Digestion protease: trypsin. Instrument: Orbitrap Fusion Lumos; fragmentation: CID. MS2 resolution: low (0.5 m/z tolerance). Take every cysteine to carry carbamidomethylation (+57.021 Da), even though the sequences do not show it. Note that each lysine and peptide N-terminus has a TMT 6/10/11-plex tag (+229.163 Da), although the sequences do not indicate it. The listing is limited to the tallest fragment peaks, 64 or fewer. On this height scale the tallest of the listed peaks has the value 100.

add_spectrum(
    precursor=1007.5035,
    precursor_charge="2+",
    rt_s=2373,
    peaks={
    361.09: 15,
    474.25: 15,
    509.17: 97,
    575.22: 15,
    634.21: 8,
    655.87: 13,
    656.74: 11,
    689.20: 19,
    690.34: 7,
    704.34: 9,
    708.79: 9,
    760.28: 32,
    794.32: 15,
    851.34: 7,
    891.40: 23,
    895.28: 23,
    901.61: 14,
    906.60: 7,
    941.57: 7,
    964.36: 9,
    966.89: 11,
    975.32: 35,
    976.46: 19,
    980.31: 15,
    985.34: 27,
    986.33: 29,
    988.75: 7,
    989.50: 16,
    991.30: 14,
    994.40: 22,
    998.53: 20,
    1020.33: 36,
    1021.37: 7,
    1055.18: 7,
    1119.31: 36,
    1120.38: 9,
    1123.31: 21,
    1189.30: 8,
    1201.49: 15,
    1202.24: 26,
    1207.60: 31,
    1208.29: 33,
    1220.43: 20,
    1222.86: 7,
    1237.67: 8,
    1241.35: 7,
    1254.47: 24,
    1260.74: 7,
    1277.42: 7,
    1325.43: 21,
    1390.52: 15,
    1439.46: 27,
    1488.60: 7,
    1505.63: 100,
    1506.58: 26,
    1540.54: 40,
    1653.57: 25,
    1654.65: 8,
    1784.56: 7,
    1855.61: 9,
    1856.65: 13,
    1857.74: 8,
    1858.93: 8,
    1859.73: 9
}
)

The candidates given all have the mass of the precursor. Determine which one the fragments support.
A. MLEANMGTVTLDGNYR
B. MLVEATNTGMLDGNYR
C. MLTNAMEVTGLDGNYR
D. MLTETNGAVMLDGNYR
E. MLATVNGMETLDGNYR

Option: C; peptide: MLTNAMEVTGLDGNYR. Matching b and y ions: 9 for A, 11 for B, 22 for C, 13 for D and 8 for E.

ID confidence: 99%
Peak labels:
- 509.17: y4
- 794.32: y7
- 895.28: y8
- 994.40: y9
- 1123.31: y10
- 1254.47: y11
- 1325.43: y12
- 1439.46: y13
- 1540.54: y14
- 1653.57: y15
- 361.09: b1
- 474.25: b2
- 575.22: b3
- 689.20: b4
- 760.28: b5
- 891.40: b6
- 1020.33: b7
- 1119.31: b8
- 1220.43: b9
- 1277.42: b10
- 1390.52: b11
- 1505.63: b12
- 1488.60: b12-NH3
- 998.53: prec-H2O++
- 690.34: b4 isotope
- 1021.37: b7 isotope
- 1120.38: b8 isotope
- 1506.58: b12 isotope
- 1654.65: y15 isotope